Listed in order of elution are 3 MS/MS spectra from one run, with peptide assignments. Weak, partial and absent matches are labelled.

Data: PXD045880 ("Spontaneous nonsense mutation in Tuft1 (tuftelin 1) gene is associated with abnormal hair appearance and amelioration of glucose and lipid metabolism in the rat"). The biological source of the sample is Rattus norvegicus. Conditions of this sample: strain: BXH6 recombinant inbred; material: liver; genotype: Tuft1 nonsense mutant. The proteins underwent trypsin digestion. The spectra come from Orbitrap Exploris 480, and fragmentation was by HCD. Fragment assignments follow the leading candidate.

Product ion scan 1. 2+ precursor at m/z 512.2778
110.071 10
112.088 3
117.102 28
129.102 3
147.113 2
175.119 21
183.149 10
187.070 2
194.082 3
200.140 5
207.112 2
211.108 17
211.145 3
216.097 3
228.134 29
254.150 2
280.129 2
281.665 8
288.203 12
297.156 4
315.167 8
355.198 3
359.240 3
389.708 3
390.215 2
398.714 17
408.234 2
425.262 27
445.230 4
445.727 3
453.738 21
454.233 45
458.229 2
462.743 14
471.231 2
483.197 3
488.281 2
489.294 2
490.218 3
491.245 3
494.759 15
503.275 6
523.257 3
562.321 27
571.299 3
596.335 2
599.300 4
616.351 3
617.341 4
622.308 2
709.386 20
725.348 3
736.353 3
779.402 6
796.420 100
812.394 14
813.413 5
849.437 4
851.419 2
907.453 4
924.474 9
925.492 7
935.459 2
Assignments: 175.119 y1, 562.321 y4, 281.665 y4 2+, 709.386 y5, 355.198 y5 2+, 796.420 y6, 398.714 y6 2+, 924.474 y7, 462.743 y7 2+, 228.134 b2, 315.167 b3, 849.437 b7, 779.402 y6-NH3, 389.708 y6-H2O 2+, 907.453 y7-NH3, 453.738 y7-H2O 2+, 454.233 y7-NH3 2+, 211.108 b2-NH3, 297.156 b3-H2O, 200.140 a2, 503.275 precursor-H2O 2+, 112.088 immonium R-NH3
Putative peptide: VQSFQMKR (confidence 0.70); alternatively another sequence or form (confidence 0.30)
Neutral mass: 1022.541 Da

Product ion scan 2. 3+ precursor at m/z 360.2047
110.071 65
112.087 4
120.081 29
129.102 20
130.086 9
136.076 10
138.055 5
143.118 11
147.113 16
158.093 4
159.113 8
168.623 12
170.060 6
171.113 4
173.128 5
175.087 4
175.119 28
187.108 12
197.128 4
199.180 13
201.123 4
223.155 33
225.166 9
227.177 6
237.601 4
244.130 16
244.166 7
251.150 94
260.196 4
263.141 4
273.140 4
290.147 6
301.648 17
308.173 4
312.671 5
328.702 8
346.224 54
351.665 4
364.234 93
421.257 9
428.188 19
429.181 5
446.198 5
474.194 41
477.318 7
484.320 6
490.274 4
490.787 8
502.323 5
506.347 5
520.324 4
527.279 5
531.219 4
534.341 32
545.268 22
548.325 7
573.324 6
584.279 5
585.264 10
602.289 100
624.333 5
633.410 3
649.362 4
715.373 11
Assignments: none
Putative peptide: no peptide assigned
Neutral mass: 1077.592 Da

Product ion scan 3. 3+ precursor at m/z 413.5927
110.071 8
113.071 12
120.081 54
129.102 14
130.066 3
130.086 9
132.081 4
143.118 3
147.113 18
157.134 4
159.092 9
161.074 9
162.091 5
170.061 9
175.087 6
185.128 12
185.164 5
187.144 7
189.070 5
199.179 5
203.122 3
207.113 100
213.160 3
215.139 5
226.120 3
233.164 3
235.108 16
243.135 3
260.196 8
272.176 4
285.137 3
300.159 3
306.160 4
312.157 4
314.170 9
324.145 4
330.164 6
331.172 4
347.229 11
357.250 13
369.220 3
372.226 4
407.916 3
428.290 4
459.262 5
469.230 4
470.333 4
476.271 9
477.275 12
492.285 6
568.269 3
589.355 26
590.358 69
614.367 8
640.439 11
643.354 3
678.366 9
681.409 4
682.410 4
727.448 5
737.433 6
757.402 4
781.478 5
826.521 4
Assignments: 147.113 y1, 372.226 y3, 614.367 y5, 727.448 y6, 826.521 y7, 129.102 y1-H2O, 130.086 y1-NH3, 272.176 a2, 407.916 precursor-NH3 3+, 159.092 immonium W
Putative peptide: WLIVINKPQK (confidence 0.80); alternatively another sequence or form (confidence 0.20)
Neutral mass: 1237.756 Da